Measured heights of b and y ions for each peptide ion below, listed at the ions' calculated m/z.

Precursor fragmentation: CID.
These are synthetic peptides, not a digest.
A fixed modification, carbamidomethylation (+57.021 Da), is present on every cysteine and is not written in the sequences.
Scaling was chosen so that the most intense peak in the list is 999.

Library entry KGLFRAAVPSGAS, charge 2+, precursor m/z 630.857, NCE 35
BEGIN PEAKS
mass:321.140, intensity:10, ion:y4
mass:418.193, intensity:440, ion:y5
mass:422.264, intensity:20, ion:b8²⁺
mass:446.276, intensity:30, ion:b4
mass:470.790, intensity:50, ion:b9²⁺
mass:481.756, intensity:10, ion:y10²⁺
mass:514.306, intensity:110, ion:b10²⁺
mass:517.262, intensity:80, ion:y6
mass:538.298, intensity:10, ion:y11²⁺
mass:542.817, intensity:130, ion:b11²⁺
mass:566.809, intensity:20, ion:y12²⁺
mass:578.335, intensity:749, ion:b12²⁺
mass:588.299, intensity:20, ion:y7
mass:602.377, intensity:130, ion:b5
mass:659.336, intensity:20, ion:y8
mass:673.414, intensity:20, ion:b6
mass:744.452, intensity:100, ion:b7
mass:815.437, intensity:80, ion:y9
mass:843.520, intensity:999, ion:b8
mass:940.573, intensity:30, ion:b9
mass:962.505, intensity:30, ion:y10
mass:1027.605, intensity:20, ion:b10
mass:1075.589, intensity:10, ion:y11
mass:1084.626, intensity:10, ion:b11
mass:1132.611, intensity:100, ion:y12
END PEAKS

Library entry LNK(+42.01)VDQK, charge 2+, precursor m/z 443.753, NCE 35
BEGIN PEAKS
mass:147.113, intensity:230, ion:y1
mass:228.134, intensity:290, ion:b2
mass:245.137, intensity:40, ion:y4²⁺
mass:249.158, intensity:30, ion:b4²⁺
mass:275.171, intensity:659, ion:y2
mass:330.190, intensity:150, ion:y5²⁺
mass:370.701, intensity:90, ion:b6²⁺
mass:387.211, intensity:330, ion:y6²⁺
mass:390.198, intensity:400, ion:y3
mass:398.240, intensity:619, ion:b3
mass:489.267, intensity:559, ion:y4
mass:497.308, intensity:200, ion:b4
mass:612.335, intensity:899, ion:b5
mass:659.372, intensity:999, ion:y5
mass:740.394, intensity:230, ion:b6
mass:773.415, intensity:230, ion:y6
END PEAKS

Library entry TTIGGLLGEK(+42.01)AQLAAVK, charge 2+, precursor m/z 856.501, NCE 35
BEGIN PEAKS
mass:246.181, intensity:10, ion:y2
mass:317.218, intensity:100, ion:y3
mass:388.255, intensity:90, ion:y4
mass:501.340, intensity:90, ion:y5
mass:543.314, intensity:40, ion:b6
mass:585.348, intensity:10, ion:y11²⁺
mass:629.398, intensity:130, ion:y6
mass:656.398, intensity:80, ion:b7
mass:662.877, intensity:30, ion:b13²⁺
mass:670.401, intensity:10, ion:y13²⁺
mass:698.912, intensity:80, ion:y14²⁺
mass:700.435, intensity:200, ion:y7
mass:713.419, intensity:20, ion:b8
mass:733.914, intensity:100, ion:b15²⁺
mass:755.454, intensity:170, ion:y15²⁺
mass:783.448, intensity:50, ion:b16²⁺
mass:805.977, intensity:30, ion:y16²⁺
mass:842.462, intensity:30, ion:b9
mass:870.541, intensity:160, ion:y8
mass:999.583, intensity:170, ion:y9
mass:1012.567, intensity:70, ion:b10
mass:1056.605, intensity:999, ion:y10
mass:1083.604, intensity:60, ion:b11
mass:1169.689, intensity:370, ion:y11
mass:1211.663, intensity:70, ion:b12
mass:1282.773, intensity:40, ion:y12
mass:1324.747, intensity:90, ion:b13
mass:1339.794, intensity:50, ion:y13
mass:1395.784, intensity:130, ion:b14
mass:1396.816, intensity:130, ion:y14
mass:1466.821, intensity:70, ion:b15
mass:1565.890, intensity:70, ion:b16
END PEAKS

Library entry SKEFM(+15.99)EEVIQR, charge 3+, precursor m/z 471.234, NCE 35
BEGIN PEAKS
mass:175.119, intensity:60, ion:y1
mass:208.634, intensity:90, ion:y3²⁺
mass:216.134, intensity:130, ion:b2
mass:258.169, intensity:100, ion:y4²⁺
mass:303.178, intensity:280, ion:y2
mass:320.144, intensity:70, ion:b5²⁺
mass:322.690, intensity:10, ion:y5²⁺
mass:345.177, intensity:30, ion:b3
mass:384.665, intensity:110, ion:b6²⁺
mass:387.211, intensity:30, ion:y6²⁺
mass:416.262, intensity:999, ion:y3
mass:449.187, intensity:420, ion:b7²⁺
mass:460.729, intensity:60, ion:y7²⁺
mass:492.245, intensity:40, ion:b4
mass:498.721, intensity:669, ion:b8²⁺
mass:515.330, intensity:420, ion:y4
mass:534.263, intensity:30, ion:y8²⁺
mass:555.263, intensity:160, ion:b9²⁺
mass:598.784, intensity:150, ion:y9²⁺
mass:619.292, intensity:110, ion:b10²⁺
mass:639.281, intensity:50, ion:b5
mass:644.373, intensity:60, ion:y5
mass:768.323, intensity:40, ion:b6
mass:773.415, intensity:50, ion:y6
mass:897.366, intensity:170, ion:b7
mass:996.434, intensity:110, ion:b8
END PEAKS